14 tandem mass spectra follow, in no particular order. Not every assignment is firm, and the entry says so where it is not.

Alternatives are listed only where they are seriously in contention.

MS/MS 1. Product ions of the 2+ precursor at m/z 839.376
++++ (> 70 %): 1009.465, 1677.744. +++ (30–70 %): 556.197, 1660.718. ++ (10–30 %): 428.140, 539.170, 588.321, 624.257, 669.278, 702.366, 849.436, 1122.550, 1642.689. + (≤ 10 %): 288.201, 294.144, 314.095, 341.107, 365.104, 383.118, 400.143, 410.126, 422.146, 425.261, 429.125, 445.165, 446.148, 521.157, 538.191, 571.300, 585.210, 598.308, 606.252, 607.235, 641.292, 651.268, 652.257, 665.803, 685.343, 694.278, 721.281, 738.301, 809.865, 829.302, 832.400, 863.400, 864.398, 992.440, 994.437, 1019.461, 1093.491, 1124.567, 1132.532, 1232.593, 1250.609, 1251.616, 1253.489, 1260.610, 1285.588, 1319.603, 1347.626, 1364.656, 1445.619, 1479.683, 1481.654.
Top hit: [Gln->pyro-Glu]-QSDNQIC[Carbamidomethyl]FNYHIR
Est. probability: 0.99
Protein: Mucin-2 (Muc5b, E9Q5I3); Position in protein: 2761-2773; Order not fixed by the main ion series: Q1-S2, I12-R13
Matched peaks: y(2) at 288.201; y(3) at 425.261; y(4) at 588.321; y(5) at 702.366; y(6) at 849.436; y(7) at 1009.465; y(8) at 1122.550; y(9) at 1250.609; y(10) at 1364.656; y(11) at 1479.683; b(3) at 314.095; b(4) at 428.140; b(5) at 556.197; b(6) at 669.278; b(7) at 829.302; b(10) at 1253.489; y(4)-NH3 at 571.300; y(5)-NH3 at 685.343; y(6)-NH3 at 832.400; y(7)-NH3 at 992.440; y(10)-NH3 at 1347.626; b(4)-H2O at 410.126; b(5)-H2O at 538.191; b(5)-NH3 at 539.170; b(6)-H2O at 651.268; b(6)-NH3 at 652.257; a(4) at 400.143; parent at 1677.744; internal C[Carbamidomethyl]FN at 422.146; internal SDNQ at 445.165; internal C[Carbamidomethyl]FNY at 585.210

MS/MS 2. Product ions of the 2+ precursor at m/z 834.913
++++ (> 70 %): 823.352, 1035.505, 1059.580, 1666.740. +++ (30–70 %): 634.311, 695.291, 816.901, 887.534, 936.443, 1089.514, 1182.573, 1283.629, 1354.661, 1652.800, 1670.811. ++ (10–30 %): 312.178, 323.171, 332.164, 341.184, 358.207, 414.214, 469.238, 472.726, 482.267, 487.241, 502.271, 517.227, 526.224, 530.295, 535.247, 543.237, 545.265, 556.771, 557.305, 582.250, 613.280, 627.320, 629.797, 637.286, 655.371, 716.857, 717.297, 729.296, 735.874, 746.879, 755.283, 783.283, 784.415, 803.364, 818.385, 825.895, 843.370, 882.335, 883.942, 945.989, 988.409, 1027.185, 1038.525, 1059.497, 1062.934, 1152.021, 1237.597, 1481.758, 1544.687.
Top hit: SAGVATFVLQEEFDR
Est. probability: 0.50
Also possible: SAGVATFVIQEEFDR, 0.50
Matched peaks under the best match: y(5) at 695.291; y(6) at 823.352; y(7) at 936.443; y(8) at 1035.505; y(9) at 1182.573; y(10) at 1283.629; y(11) at 1354.661; b(6) at 487.241; b(7) at 634.311; y(13)-H2O^2 at 746.879; b(6)-H2O at 469.238; parent-H2O^2 at 825.895

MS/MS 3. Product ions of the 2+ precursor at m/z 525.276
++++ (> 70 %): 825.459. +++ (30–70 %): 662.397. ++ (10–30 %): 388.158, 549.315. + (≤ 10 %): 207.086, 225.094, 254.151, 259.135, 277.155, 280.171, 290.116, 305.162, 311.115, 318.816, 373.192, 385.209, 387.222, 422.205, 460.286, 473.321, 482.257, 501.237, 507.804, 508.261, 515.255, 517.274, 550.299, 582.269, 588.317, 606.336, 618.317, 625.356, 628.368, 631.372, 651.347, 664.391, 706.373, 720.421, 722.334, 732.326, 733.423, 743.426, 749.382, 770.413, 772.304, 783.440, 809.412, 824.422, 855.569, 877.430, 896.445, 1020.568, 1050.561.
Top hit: SHYLFNLR
Est. probability: 0.90
Order not fixed by the main ion series: S1-H2, F5-R8
Matched peaks: y(4) at 549.315; y(5) at 662.397; y(6) at 825.459; b(3) at 388.158; b(4) at 501.237; b(2)-H2O at 207.086; internal YL at 277.155

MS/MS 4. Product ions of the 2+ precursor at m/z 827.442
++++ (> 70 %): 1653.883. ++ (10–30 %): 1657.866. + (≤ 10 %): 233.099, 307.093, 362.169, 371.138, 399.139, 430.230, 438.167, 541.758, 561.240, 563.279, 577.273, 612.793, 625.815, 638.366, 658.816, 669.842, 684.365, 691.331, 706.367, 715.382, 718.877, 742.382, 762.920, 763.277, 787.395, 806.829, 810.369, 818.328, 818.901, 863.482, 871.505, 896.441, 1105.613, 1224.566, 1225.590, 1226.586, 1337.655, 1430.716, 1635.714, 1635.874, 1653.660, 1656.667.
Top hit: ERDLGIPDGEAALVAK
Est. probability: 0.90
Protein: KN motif and ankyrin repeat domain-containing protein 2 (Kank2, Q8BX02); Position in protein: 275-290; Order not fixed by the main ion series: R2-I6, P7-D8, G9-E10, A15-K16
Matched peaks: y(15)^2 at 762.920; b(6) at 684.365; b(8) at 896.441; b(10)^2 at 541.758; b(11)^2 at 577.273; b(12) at 1224.566; b(12)^2 at 612.793; b(13) at 1337.655; b(14)^2 at 718.877

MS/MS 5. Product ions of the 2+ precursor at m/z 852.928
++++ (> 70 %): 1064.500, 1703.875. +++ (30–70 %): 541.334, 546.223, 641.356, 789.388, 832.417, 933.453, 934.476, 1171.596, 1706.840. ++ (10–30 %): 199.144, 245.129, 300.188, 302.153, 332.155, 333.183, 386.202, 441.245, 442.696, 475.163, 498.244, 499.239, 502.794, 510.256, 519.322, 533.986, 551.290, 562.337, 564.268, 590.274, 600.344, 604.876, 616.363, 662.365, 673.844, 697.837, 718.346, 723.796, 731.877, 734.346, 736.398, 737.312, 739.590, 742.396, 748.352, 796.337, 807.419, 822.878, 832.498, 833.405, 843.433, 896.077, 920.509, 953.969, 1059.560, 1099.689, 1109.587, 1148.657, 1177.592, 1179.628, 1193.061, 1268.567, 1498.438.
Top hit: GIDELLMTADDGVSLR
Est. probability: 0.90
Protein: Beta-galactosidase (Gm1110, Q0Q237); Position in protein: 225-240; Order not fixed by the main ion series: G1-L5, A9-R16
Matched peaks: y(8) at 832.417; y(9) at 933.453; y(10) at 1064.500; y(11) at 1177.592; b(6) at 641.356; b(5)-H2O at 510.256

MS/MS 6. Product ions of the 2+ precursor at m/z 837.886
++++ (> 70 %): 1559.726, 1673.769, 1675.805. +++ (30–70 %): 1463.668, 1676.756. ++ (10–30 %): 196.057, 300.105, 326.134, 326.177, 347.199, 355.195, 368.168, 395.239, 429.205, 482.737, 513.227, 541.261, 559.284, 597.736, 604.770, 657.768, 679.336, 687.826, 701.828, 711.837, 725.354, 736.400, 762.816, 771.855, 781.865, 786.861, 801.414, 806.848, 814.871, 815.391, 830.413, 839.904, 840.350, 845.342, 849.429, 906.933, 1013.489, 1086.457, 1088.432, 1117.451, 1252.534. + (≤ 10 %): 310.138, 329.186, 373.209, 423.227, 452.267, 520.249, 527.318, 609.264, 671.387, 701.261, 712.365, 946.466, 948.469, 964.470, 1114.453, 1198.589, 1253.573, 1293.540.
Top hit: DPPLFC[Carbamidomethyl]DC[Carbamidomethyl]SHVTVK
Est. probability: 0.90
Protein: STAM-binding protein (Stambp, Q9CQ26); Position in protein: 401-414; Order not fixed by the main ion series: F5-D7, C8-K14
Matched peaks: y(7) at 830.413; y(10) at 1252.534; y(13) at 1559.726; b(3) at 310.138; b(4) at 423.227; b(7) at 845.342; y(9)-NH3 at 1088.432; y(13)-NH3^2 at 771.855

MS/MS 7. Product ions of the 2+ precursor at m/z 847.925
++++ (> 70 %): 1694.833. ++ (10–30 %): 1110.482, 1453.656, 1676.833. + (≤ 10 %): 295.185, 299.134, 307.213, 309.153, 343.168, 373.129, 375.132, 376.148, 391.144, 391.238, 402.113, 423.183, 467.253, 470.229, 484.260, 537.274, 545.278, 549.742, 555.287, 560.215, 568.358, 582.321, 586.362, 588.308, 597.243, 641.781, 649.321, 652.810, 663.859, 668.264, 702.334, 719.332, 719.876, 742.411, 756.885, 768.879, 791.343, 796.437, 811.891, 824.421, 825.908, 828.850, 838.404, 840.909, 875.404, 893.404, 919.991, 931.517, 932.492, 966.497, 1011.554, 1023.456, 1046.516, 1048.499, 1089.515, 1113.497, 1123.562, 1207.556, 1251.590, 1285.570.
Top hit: KLTELSMQDEELMK
Est. probability: 0.90
Protein: Mitochondrial import inner membrane translocase subunit Tim10 (Timm10, P62073); Position in protein: 68-81; Order not fixed by the main ion series: K1-L2, T3-L5, M7-D9, L12-K14
Matched peaks: y(3) at 391.238; y(5) at 649.321; y(8) at 1023.456; y(9) at 1110.482; y(12) at 1453.656; b(9) at 1046.516; b(11)^2 at 652.810; parent at 1694.833

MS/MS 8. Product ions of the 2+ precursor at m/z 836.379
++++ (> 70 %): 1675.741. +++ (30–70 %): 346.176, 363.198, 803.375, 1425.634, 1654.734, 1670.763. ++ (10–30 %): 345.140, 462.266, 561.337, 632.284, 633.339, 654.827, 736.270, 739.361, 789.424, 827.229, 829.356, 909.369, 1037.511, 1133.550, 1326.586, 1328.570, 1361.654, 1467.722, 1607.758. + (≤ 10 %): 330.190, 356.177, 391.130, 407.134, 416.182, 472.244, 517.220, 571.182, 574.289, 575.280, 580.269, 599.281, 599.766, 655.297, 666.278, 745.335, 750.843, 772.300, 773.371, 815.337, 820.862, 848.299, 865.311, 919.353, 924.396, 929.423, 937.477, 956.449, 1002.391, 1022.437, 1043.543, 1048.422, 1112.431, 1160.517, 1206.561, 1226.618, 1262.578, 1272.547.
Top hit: M[Oxidation]VVEC[Carbamidomethyl]TM[Oxidation]NNVVSTR
Est. probability: 0.99
Protein: Fatty acid-binding protein 9 (Fabp9, O08716); Position in protein: 114-127; Order not fixed by the main ion series: M1-V2, T6-M7, S12-R14
Matched peaks: y(3) at 363.198; y(4) at 462.266; y(5) at 561.337; y(7) at 789.424; y(9) at 1037.511; y(10)^2 at 599.281; y(11) at 1326.586; y(12) at 1425.634; b(3) at 346.176; y(11)-CH4SO at 1262.578; y(12)-CH4SO at 1361.654; b(7)-H2O at 865.311; internal EC[Carbamidomethyl]T at 391.130

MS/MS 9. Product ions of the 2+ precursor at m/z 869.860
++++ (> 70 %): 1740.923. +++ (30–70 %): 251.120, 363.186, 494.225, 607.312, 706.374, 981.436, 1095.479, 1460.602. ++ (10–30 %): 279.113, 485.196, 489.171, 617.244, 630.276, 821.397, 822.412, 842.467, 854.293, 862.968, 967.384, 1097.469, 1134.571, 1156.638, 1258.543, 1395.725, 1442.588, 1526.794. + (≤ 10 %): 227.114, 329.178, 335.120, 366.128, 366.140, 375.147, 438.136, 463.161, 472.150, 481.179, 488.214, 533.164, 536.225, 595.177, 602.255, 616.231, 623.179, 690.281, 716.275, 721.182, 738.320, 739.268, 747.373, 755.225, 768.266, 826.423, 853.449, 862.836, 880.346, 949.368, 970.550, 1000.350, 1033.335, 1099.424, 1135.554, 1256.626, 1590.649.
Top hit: MFSDYNC[Carbamidomethyl]DVLMTDK
Est. probability: 0.99
Order not fixed by the main ion series: M1-F2, S3-D4, T12-K14
Matched peaks: y(3) at 363.186; y(4) at 494.225; y(5) at 607.312; y(6) at 706.374; y(7) at 821.397; y(8) at 981.436; y(9) at 1095.479; y(10) at 1258.543; y(12) at 1460.602; b(2) at 279.113; b(4) at 481.179; b(8) at 1033.335; y(12)-H2O at 1442.588; y(13)-NH3 at 1590.649; b(4)-H2O at 463.161; a(2) at 251.120; internal SDY at 366.128; internal C[Carbamidomethyl]DVL at 488.214; internal NC[Carbamidomethyl]DV at 489.171

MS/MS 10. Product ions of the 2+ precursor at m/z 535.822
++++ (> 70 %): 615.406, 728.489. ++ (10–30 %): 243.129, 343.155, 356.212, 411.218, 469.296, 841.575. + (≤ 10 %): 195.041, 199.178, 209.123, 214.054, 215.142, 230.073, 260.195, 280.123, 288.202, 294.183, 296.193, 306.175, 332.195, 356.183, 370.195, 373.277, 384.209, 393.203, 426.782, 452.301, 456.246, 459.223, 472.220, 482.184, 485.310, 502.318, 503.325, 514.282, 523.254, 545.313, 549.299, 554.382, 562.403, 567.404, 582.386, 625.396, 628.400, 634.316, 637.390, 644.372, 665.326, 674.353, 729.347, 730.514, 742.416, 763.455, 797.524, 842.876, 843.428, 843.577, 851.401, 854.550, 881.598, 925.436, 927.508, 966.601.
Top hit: DNLILELLK
Est. probability: 0.99
Protein: V-type proton ATPase subunit E 2 (Atp6v1e2, Q9D593); Position in protein: 88-96; Order not fixed by the main ion series: D1-N2, L8-K9
Matched peaks: y(2) at 260.195; y(3) at 373.277; y(4) at 502.318; y(5) at 615.406; y(6) at 728.489; y(7) at 841.575; b(2) at 230.073; b(3) at 343.155; b(4) at 456.246; y(8)-H2O^2 at 469.296; internal ILE at 356.212

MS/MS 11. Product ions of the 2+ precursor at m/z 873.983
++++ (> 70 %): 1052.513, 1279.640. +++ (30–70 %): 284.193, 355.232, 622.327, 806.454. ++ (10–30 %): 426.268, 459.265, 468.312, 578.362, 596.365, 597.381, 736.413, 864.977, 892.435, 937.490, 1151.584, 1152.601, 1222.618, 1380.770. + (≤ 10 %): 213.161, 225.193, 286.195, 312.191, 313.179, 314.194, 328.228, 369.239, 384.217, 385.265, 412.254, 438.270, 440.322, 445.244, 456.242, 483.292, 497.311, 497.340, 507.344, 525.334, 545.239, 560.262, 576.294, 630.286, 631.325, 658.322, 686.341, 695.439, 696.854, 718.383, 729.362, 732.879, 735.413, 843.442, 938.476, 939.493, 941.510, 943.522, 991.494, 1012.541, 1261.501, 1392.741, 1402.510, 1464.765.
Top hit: ALVALGAVDMALYAVGGR
Est. probability: 0.99
Order not fixed by the main ion series: A1-V3, A14-R18
Matched peaks: y(5) at 459.265; y(6) at 622.327; y(7) at 735.413; y(8) at 806.454; y(9) at 937.490; y(10) at 1052.513; y(11) at 1151.584; y(11)^2 at 576.294; y(12) at 1222.618; y(13) at 1279.640; y(14) at 1392.741; y(14)^2 at 696.854; b(3) at 284.193; b(4) at 355.232; b(5) at 468.312; b(6) at 525.334; b(7) at 596.365; b(8) at 695.439; b(10) at 941.510; b(11) at 1012.541; y(7)-NH3 at 718.383; y(13)-H2O^2 at 631.325; b(7)-H2O at 578.362; a(5) at 440.322; a(6) at 497.340; parent-H2O^2 at 864.977; internal LV at 213.161

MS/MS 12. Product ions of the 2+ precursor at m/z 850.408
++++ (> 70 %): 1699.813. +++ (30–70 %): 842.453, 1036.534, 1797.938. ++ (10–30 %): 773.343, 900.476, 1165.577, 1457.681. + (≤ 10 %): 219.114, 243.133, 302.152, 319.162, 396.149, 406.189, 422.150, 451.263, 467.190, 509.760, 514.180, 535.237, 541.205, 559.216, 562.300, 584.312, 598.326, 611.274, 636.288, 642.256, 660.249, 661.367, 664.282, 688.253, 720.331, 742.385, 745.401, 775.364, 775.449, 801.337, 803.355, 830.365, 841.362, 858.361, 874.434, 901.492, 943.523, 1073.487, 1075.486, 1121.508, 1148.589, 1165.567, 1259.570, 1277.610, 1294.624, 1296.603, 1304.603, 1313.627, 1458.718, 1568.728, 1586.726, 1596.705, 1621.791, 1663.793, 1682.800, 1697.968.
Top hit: LEYEEHGPFFLYR
Est. probability: 0.99
Protein: Actin-like protein 7A (Actl7a, Q9QY84); Position in protein: 425-437; Order not fixed by the main ion series: L11-R13
Matched peaks: y(3) at 451.263; y(5) at 745.401; y(6) at 842.453; y(8) at 1036.534; y(9) at 1165.577; y(10) at 1294.624; y(11) at 1457.681; y(12) at 1586.726; b(2) at 243.133; b(4) at 535.237; b(5) at 664.282; b(6) at 801.337; b(7) at 858.361; y(11)-H2O^2 at 720.331; a(5) at 636.288; a(6) at 773.343; a(7) at 830.365; parent at 1699.813; internal EEH at 396.149; internal YEEH at 559.216

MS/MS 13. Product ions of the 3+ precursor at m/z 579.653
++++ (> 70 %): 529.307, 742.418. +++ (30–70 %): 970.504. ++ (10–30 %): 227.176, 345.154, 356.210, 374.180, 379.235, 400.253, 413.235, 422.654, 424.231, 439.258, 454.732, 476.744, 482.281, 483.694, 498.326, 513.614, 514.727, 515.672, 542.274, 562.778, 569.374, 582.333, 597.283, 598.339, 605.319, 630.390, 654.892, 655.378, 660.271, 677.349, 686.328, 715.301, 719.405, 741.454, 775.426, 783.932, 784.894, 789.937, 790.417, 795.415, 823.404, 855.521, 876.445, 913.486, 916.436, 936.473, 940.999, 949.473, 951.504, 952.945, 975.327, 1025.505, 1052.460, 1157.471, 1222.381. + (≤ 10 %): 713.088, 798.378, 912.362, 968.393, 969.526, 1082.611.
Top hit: GLEELLIGGSHLKENK
Est. probability: 0.90
Protein: Collagen alpha-1(VI) chain (Col6a1, Q04857); Position in protein: 135-150; Order not fixed by the main ion series: G1-L2, I7-S10, H11-K16
Matched peaks: y(10) at 1082.611; y(11)^2 at 598.339; y(12)^2 at 654.892; y(13)^2 at 719.405; y(14)^2 at 783.932; b(5) at 542.274; b(6) at 655.378; b(10) at 969.526; y(9)-NH3^2 at 476.744; y(14)-NH3^2 at 775.426; b(10)-H2O at 951.504

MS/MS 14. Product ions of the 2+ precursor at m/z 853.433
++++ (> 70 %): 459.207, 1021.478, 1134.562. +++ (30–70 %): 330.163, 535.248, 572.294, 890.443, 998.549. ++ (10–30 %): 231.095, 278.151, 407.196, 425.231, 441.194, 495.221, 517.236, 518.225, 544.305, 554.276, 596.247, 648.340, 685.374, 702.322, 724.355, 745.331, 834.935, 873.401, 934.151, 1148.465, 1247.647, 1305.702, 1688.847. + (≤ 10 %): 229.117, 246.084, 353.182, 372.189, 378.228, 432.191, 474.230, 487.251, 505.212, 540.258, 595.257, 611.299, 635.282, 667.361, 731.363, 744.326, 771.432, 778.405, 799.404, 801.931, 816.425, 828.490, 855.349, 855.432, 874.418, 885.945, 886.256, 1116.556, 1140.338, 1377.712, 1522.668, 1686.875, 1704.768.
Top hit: TEVEILMNQIQEMK
Est. probability: 0.99
Protein: C-type lectin domain family 2, member m (Clec2m, Q8C634); Position in protein: 113-126; Order not fixed by the main ion series: T1-E2, N8-Q9, M13-K14
Matched peaks: y(2) at 278.151; y(3) at 407.196; y(4) at 535.248; y(5) at 648.340; y(7) at 890.443; y(8) at 1021.478; y(9) at 1134.562; y(10) at 1247.647; b(2) at 231.095; b(3) at 330.163; b(4) at 459.207; b(5) at 572.294; b(6) at 685.374; b(7) at 816.425; y(4)-H2O at 517.236; y(4)-NH3 at 518.225; y(7)-NH3 at 873.401; y(9)-H2O at 1116.556; b(4)-H2O at 441.194; b(5)-H2O at 554.276; b(6)-H2O at 667.361; internal EV at 229.117

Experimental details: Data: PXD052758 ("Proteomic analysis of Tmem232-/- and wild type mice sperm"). Derived from Mus musculus. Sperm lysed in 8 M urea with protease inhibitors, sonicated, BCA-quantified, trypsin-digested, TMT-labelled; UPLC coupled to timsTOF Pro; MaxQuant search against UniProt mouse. Enzyme used for proteolysis: trypsin. Spectra were acquired on timsTOF Pro. Peaks come from MaxQuant's processed lists, in which most multiply charged fragments are given as 1+.